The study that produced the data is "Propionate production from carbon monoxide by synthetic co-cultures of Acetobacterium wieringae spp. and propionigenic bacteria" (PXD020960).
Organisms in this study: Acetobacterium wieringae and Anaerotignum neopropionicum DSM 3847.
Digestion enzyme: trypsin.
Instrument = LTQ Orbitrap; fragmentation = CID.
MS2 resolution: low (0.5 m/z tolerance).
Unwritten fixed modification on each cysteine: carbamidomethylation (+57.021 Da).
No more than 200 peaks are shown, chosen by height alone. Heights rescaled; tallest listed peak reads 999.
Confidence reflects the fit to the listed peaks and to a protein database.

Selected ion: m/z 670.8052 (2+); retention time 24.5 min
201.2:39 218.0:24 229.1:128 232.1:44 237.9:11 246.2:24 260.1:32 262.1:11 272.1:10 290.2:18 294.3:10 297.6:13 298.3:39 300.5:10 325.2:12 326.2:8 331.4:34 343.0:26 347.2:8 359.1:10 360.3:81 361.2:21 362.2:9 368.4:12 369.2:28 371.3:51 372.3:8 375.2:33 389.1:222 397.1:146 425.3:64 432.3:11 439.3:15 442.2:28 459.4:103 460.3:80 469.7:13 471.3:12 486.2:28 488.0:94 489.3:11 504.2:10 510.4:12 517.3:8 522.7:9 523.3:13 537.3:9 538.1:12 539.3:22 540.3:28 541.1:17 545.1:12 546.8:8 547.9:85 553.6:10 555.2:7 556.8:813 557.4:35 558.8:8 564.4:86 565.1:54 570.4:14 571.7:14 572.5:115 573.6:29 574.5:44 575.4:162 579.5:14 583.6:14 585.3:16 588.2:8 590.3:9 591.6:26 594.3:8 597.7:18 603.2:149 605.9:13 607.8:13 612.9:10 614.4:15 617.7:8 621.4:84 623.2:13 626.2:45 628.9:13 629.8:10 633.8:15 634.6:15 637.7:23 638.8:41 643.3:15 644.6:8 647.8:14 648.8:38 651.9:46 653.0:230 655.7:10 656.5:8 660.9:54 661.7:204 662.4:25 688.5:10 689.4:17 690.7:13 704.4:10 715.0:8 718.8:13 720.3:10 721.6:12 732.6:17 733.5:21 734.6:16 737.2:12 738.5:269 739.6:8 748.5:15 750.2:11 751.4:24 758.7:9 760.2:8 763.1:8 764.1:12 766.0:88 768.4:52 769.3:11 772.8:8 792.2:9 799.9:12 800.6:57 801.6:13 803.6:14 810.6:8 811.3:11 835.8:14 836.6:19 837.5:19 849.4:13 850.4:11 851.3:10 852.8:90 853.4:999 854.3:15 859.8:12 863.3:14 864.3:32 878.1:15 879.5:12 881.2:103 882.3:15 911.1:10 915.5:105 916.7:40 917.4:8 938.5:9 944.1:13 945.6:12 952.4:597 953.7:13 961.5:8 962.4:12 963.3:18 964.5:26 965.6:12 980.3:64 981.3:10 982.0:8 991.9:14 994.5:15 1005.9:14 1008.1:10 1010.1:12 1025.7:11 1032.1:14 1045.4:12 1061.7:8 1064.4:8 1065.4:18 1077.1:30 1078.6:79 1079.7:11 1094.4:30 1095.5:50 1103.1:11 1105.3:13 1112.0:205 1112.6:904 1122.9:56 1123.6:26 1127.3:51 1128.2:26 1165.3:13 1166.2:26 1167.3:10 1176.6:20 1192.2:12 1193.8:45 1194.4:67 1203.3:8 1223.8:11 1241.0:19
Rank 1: VECVDYDELAK (99%)
Chemical formula: C57H89N13O22S
Calculated mass: 1339.5966 Da
Mass error: -0.5 ppm
Explained intensity: 53%
Bond coverage: 10 of 10
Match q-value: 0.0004
Source protein: Pyruvate:ferredoxin oxidoreductase (nifJ_3, A0A136WEC6)
Location: 183-193
Observed mass: 1339.596 Da
Residues whose order the peaks leave open: none
Assigned peaks:
218.0	y2
229.1	b2
331.4	y3
389.1	b3
442.2	y4-H2O
488.0	b4
547.9	y9-H2O(2+)
556.8	y9(2+)
575.4	y5
603.2	b5
621.4	y10(2+)
661.7	prec-H2O(2+)
738.5	y6
739.6	y6 isotope
853.4	y7
854.3	y7 isotope
881.2	b7
882.3	b7 isotope
952.4	y8
1094.4	y9-H2O
1112.6	y9
1123.6	b9
1194.4	b10